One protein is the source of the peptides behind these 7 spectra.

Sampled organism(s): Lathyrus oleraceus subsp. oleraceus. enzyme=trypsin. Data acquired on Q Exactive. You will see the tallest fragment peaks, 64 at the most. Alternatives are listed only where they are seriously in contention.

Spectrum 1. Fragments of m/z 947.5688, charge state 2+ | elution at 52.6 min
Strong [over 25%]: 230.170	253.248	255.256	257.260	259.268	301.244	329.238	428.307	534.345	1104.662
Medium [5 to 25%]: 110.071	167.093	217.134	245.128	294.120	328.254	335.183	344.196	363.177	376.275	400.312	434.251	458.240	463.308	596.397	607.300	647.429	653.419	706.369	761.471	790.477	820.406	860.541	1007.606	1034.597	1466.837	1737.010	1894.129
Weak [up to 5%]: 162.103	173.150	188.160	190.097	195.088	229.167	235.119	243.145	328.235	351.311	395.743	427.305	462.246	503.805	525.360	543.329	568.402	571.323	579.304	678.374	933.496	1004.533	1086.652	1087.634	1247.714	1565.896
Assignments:
- 376.28: y1 +K(+229.16)
- 463.31: y2 +S
- 534.35: y3 +A
- 647.43: y4 +I
- 761.47: y5 +N
- 860.54: y6 +V
- 1007.61: y7 +F
- 1104.66: y8 +P
- 1466.84: y12
- 1565.90: y13 +V
- 329.24: b1 +(+229.16)-V
- 428.31: b2 +V
- 525.36: b3 +P
- 596.40: b4 +A
- 653.42: b5 +G
- 790.48: b6 +H
- 1034.60: b8 +PF
- 1247.71: b10 +VN
- 1086.65: y8-H2O
- 1087.63: y8-NH3
- 301.24: a1
- 400.31: a2
- 568.40: a4
- 1894.13: prec
- 167.09: int. GH-CO
- 195.09: int. GH
- 217.13: int. PF-CO
- 235.12: int. HP
- 245.13: int. PF
- 344.20: int. PFV
- 363.18: int. PAGH
- 458.24: int. PFVN
- 571.32: int. PFVNI
- 607.30: int. PAGHPF
- 110.07: imm H
- 230.17: cleaved tag
Candidates, best first:
* (+229.16)-VVPAGHPFVNIASK(+229.16), 99%

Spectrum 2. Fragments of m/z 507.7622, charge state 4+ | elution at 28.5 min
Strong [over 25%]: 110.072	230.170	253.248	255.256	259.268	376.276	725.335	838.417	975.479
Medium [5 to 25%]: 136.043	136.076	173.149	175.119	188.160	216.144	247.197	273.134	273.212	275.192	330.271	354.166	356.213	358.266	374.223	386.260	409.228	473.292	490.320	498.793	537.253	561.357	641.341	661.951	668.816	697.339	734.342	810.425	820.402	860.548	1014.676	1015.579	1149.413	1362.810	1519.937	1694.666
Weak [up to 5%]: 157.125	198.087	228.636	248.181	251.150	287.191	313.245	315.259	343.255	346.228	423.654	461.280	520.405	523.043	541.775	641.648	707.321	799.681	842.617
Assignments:
- 376.28: y1 +K(+229.16)
- 490.32: y2 +N
- 561.36: y3 +A
- 287.19: b1 +(+229.16)-G
- 374.22: b2 +S
- 537.25: b3 +M(+31.99)
- 725.34: b5 +ST
- 838.42: b6 +I
- 975.48: b7 +H
- 734.34: b11++
- 358.27: y1-H2O
- 473.29: y2-NH3
- 356.21: b2-H2O
- 707.32: b5-H2O
- 820.40: b6-H2O
- 346.23: a2
- 697.34: a5
- 810.43: a6
- 110.07: imm H
- 136.08: imm Y
- 230.17: cleaved tag
Candidates, best first:
* (+229.16)-GSM(+31.99)STIHYNTNANK(+229.16), 90%

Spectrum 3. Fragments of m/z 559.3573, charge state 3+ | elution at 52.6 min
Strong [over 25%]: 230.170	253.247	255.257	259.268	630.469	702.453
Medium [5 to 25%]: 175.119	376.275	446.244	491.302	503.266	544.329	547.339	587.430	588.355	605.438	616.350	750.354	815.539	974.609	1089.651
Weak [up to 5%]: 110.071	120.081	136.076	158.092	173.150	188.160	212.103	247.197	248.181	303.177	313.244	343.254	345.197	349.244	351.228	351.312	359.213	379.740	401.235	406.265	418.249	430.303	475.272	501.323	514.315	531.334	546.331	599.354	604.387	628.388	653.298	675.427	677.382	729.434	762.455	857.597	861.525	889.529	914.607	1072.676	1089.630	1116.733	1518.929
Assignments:
- 376.28: y1 +K(+229.16)
- 491.30: y2 +D
- 604.39: y3 +L
- 675.43: y4 +A
- 762.46: y5 +S
- 861.53: y6 +V
- 974.61: y7 +I
- 1089.63: y8 +N(+0.98)
- 587.43: b1 +(+229.16)-K(+229.16)
- 702.45: b2 +N(+0.98)
- 815.54: b3 +I
- 914.61: b4 +V
- 501.32: b5++ +S
- 1072.68: b6 +A
- 230.17: cleaved tag
Candidates, best first:
* (+229.16)-K(+229.16)N(+0.98)IVSALDK(+229.16), 99%

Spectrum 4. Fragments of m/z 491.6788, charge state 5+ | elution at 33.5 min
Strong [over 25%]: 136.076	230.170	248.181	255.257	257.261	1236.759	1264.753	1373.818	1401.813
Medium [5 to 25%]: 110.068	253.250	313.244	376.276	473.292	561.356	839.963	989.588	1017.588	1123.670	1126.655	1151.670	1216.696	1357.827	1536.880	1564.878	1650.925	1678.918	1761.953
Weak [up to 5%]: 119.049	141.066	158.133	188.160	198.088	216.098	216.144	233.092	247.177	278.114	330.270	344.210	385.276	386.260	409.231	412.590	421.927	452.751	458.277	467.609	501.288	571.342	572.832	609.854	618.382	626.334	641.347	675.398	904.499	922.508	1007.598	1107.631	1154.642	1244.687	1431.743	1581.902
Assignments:
- 376.28: y1 +K(+229.16)
- 561.36: y3 +AN
- 675.40: y4 +N
- 1151.67: b7
- 1264.75: b8 +I
- 1401.81: b9 +H
- 1564.88: b10 +Y
- 1678.92: b11 +N
- 839.96: b11++
- 473.29: y2-NH3
- 1761.95: b12-H2O
- 1123.67: a7
- 1236.76: a8
- 1373.82: a9
- 1536.88: a10
- 1650.93: a11
- 136.08: imm Y
Candidates, best first:
* (+229.16)-TK(+229.16)GSMSTIHYNTNANK(+229.16), 90%

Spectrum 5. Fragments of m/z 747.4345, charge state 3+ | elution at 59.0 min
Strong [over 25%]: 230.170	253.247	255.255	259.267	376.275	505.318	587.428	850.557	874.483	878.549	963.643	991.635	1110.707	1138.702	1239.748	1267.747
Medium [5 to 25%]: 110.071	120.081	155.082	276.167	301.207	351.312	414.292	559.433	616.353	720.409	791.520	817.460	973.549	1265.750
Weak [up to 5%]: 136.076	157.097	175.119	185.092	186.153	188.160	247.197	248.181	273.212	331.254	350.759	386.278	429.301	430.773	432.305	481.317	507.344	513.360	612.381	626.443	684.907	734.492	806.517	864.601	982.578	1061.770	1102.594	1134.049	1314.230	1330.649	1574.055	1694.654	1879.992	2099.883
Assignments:
- 376.28: y1 +K(+229.16)
- 505.32: y2 +E
- 720.41: y4 +SQ
- 817.46: y5 +P
- 874.48: y6 +G
- 973.55: y7 +V
- 1102.59: y8 +E
- 587.43: b1 +(+229.16)-K(+229.16)
- 734.49: b2 +F
- 791.52: b3 +G
- 878.55: b4 +S
- 991.64: b5 +L
- 1138.70: b6 +F
- 1267.75: b7 +E
- 616.35: y3-NH3
- 430.77: b4-H2O++
- 559.43: a1
- 850.56: a4
- 963.64: a5
- 1110.71: a6
- 1239.75: a7
- 155.08: int. GP
- 157.10: int. VG
- 185.09: int. PS
- 120.08: imm F
- 230.17: cleaved tag
Candidates, best first:
* (+229.16)-K(+229.16)FGSLFEVGPSQEK(+229.16), 99%

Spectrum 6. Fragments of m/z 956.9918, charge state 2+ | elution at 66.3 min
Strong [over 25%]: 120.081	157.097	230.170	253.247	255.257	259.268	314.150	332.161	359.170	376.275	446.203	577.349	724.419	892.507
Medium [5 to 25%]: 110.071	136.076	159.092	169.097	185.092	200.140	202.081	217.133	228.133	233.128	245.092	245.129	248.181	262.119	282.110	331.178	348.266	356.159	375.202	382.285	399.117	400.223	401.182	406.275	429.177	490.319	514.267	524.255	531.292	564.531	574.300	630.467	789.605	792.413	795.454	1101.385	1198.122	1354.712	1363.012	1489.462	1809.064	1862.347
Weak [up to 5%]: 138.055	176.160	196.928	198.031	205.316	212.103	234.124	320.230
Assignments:
- 376.28: y1 +K(+229.16)
- 490.32: y2 +N
- 577.35: y3 +S
- 724.42: y4 +F
- 795.45: y5 +A
- 892.51: y6 +P
- 185.09: b2 +SP
- 332.16: b3 +F
- 446.20: b4 +N
- 314.15: b3-H2O
- 429.18: b4-NH3
- 157.10: a2
- 169.10: int. PA
- 200.14: int. NI-CO
- 202.08: int. SN
- 212.10: int. NP
- 217.13: int. PF-CO
- 228.13: int. NI
- 234.12: int. FN-CO
- 245.13: int. PF
- 262.12: int. FN
- 359.17: int. PFN
- 375.20: int. FNI
- 120.08: imm F
- 230.17: cleaved tag
Candidates, best first:
* SPFNIFSNNPAFSNK(+229.16), 99%

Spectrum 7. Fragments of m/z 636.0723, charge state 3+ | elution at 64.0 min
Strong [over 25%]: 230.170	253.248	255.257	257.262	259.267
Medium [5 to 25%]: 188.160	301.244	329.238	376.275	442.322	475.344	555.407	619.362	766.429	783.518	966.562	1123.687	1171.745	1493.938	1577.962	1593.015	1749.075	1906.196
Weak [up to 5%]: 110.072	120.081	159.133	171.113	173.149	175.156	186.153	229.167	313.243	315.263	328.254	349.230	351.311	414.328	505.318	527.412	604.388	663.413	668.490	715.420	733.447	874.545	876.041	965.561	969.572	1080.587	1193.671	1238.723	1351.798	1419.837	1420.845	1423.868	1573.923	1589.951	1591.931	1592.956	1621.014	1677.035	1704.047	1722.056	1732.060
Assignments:
- 376.28: y1 +K(+229.16)
- 505.32: y2 +E
- 619.36: y3 +N
- 766.43: y4 +F
- 1123.69: y5 +K(+229.16)
- 1238.72: y6 +N(+0.98)
- 1351.80: y7 +L
- 1577.96: y9 +LI
- 329.24: b1 +(+229.16)-V
- 442.32: b2 +L
- 555.41: b3 +I
- 668.49: b4 +L
- 783.52: b5 +N(+0.98)
- 301.24: a1
- 414.33: a2
- 527.41: a3
- 1906.20: prec
- 733.45: int. LN(+0.98)K(+229.16)F
- 120.08: imm F
- 230.17: cleaved tag
Candidates, best first:
* (+229.16)-VLILN(+0.98)K(+229.16)FNEK(+229.16), 99%

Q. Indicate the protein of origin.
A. p54 protein (p54, O49927, Pisum sativum).

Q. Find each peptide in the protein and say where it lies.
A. VLILNKFNEK (109-118), SPFNIFSNNPAFSNK (289-303), KFGSLFEVGPSQEK (303-316), TKGSMSTIHYNTNANK (332-347), GSMSTIHYNTNANK (334-347), VVPAGHPFVNIASK (395-408), KNIVSALDK (433-441).

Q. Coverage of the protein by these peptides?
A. Covered: 77 of 483 residues = 16%.